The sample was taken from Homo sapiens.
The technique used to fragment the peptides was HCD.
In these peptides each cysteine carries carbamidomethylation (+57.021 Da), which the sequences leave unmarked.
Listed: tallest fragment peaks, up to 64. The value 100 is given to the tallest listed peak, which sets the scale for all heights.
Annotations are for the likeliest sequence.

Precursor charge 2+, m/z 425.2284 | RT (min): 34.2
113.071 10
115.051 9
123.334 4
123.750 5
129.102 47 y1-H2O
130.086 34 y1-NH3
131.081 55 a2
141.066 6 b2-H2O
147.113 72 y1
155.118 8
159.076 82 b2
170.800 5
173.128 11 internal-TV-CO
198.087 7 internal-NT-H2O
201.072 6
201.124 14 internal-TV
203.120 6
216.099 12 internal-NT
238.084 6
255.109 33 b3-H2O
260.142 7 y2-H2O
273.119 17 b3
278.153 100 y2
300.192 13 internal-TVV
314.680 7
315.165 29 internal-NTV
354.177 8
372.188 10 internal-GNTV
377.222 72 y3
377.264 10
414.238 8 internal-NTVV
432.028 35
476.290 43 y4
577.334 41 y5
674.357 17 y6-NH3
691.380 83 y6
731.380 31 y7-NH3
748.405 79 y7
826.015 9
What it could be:
1. TGNTVVMK (confident, 99%)
Mods: none
Theoretical neutral mass: 848.4426 Da
Intensity explained: 88%
Protein's organism: Homo sapiens
Neutral mass: 848.442 Da
Order taken from the database: none